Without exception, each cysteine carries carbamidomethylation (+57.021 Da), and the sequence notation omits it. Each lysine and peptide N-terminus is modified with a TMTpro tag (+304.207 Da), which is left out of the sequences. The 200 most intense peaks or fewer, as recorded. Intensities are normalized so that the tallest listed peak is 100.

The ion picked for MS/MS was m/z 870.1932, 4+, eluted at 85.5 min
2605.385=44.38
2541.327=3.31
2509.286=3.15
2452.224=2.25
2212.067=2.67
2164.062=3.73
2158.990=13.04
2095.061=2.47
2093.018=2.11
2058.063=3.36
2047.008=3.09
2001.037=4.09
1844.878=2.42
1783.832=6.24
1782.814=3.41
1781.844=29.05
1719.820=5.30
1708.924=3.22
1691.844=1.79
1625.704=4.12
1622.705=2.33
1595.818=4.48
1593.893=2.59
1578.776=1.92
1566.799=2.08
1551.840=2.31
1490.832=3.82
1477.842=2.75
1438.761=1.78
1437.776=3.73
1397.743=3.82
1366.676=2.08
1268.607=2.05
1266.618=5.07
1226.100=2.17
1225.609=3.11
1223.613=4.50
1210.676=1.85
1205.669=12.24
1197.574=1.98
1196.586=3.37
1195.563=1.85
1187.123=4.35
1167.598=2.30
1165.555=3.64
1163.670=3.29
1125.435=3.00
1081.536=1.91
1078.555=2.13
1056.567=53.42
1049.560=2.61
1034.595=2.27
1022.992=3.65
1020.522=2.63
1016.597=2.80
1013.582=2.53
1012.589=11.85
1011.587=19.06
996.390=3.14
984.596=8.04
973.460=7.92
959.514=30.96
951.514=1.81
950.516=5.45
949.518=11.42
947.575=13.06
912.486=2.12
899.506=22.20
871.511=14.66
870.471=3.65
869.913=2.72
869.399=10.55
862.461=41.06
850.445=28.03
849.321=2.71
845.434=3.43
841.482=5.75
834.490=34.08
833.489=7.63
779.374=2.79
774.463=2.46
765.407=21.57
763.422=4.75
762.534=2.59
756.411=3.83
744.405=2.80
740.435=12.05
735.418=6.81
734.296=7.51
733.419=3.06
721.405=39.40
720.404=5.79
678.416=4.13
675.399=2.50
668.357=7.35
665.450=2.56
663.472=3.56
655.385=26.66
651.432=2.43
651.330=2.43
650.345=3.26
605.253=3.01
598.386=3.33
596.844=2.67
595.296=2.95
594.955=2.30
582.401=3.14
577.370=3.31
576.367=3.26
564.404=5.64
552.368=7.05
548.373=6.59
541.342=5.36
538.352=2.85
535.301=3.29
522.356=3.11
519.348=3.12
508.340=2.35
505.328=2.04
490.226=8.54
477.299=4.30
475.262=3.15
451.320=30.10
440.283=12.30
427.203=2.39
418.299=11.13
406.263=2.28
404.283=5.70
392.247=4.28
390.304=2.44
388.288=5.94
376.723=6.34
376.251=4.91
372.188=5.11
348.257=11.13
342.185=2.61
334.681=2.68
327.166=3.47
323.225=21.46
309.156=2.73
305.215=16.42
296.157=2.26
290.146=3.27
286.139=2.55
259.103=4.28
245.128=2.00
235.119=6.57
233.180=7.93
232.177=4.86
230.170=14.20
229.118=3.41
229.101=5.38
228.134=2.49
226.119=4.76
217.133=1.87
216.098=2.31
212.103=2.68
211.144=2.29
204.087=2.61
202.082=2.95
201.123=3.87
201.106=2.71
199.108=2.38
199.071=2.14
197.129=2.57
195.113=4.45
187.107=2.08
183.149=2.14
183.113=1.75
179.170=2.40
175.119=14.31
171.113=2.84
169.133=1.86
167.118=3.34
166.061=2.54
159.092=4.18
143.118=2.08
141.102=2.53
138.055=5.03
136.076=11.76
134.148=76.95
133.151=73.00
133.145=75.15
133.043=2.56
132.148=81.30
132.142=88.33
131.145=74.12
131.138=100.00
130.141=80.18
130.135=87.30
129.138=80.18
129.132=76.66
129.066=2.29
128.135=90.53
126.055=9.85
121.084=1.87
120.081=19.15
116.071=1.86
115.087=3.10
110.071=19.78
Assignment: ITSDLLSNGIDVYPQKEFDEDAEDR
P(correct): 99%
PTMs: only the fixed ones; Formula: C139[13C]14H239N33[15N]4O54; Share of listed intensity explained: 56%; Bond coverage: 19 of 24; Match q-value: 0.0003; Observed mass: 3476.744 Da; Order not shown by the fragments: S3-D4, S7-N8, I10-D11, P14-Q15, A22-E23
Interpreted peaks:
* 120.081 = imm(F)
* 121.084 = imm(F) M+1
* 128.135 = reporter ion
* 129.132 = reporter ion
* 129.138 = reporter ion
* 130.135 = reporter ion
* 130.141 = reporter ion
* 131.138 = reporter ion
* 131.145 = reporter ion
* 132.142 = reporter ion
* 132.148 = reporter ion
* 133.145 = reporter ion
* 133.151 = reporter ion
* 134.148 = reporter ion
* 136.076 = imm(Y)
* 175.119 = y1
* 259.103 = SNG internal
* 286.139 = GID internal
* 290.146 = y2
* 305.215 = tag ion
* 372.188 = LSNG internal
* 390.304 = a1
* 418.299 = b1
* 490.226 = y4
* 519.348 = b2
* 594.955 = y12+++
* 605.253 = y5
* 721.405 = b4
* 734.296 = y6
* 779.374 = y10++
* 834.490 = b5
* 849.321 = y7
* 947.575 = b6
* 973.460 = y13++
* 996.390 = y8
* 1016.597 = b7-H2O
* 1022.992 = y14++
* 1049.560 = PQKEFD internal
* 1125.435 = y9
* 1165.555 = y17++
* 1205.669 = b9

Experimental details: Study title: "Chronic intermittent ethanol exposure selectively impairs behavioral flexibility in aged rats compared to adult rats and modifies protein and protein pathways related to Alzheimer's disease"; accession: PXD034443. Sampled organism(s): Rattus norvegicus. Recorded for this sample: material: hippocampus; time: aged (70 weeks old at start); tmt mix: ethanol gavage and water gavage rats; fraction: 22. The protease used was trypsin. Instrument of acquisition: Q Exactive HF.